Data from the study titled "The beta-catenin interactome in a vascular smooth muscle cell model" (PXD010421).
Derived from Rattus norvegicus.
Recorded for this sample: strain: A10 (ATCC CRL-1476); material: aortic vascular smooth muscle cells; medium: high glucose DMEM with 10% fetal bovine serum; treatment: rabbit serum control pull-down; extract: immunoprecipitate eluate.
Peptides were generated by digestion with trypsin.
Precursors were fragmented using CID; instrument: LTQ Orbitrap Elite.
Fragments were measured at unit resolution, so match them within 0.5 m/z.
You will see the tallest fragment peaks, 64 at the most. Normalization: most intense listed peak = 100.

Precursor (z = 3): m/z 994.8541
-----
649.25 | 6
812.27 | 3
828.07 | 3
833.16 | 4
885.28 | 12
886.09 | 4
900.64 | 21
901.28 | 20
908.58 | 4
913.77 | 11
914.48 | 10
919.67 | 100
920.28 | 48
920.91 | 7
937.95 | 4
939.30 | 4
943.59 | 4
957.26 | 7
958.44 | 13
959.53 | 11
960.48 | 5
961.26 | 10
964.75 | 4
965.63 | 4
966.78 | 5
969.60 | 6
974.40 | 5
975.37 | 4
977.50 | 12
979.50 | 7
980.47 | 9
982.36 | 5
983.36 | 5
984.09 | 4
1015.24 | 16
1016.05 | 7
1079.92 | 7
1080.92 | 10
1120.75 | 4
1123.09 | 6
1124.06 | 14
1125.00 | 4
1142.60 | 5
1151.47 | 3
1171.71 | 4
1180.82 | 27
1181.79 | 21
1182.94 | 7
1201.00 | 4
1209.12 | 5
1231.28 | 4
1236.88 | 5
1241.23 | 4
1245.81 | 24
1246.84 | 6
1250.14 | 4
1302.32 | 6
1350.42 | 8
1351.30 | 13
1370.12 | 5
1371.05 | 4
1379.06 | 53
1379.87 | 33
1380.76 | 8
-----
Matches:
1) IIGPLEDSELFNQDDFH[Carbamidomethyl]LLENIILK: long shot, 20%
2) IIGPLEDSELFNQDDFHLLE[Carbamidomethyl]NIILK: long shot, 5%
3) IIGPLEDSELFNQDD[Carbamidomethyl]FHLLENIILK: long shot, 5%
4) IIGPLEDSELFNQD[Carbamidomethyl]DFHLLENIILK: long shot, 5%
Too few site-determining ions to place the modification firmly.
Observed mass: 2981.540 Da
Annotated peaks under the best match: 919.67 y23+++ | 1379.06 y23++ | 1180.82 y19++ | 900.64 y22+++ | 1015.24 y16++ | 958.44 y15++ | 885.28 y14++ | 1350.42 y22++ | 1123.09 y18++ | 828.07 y13++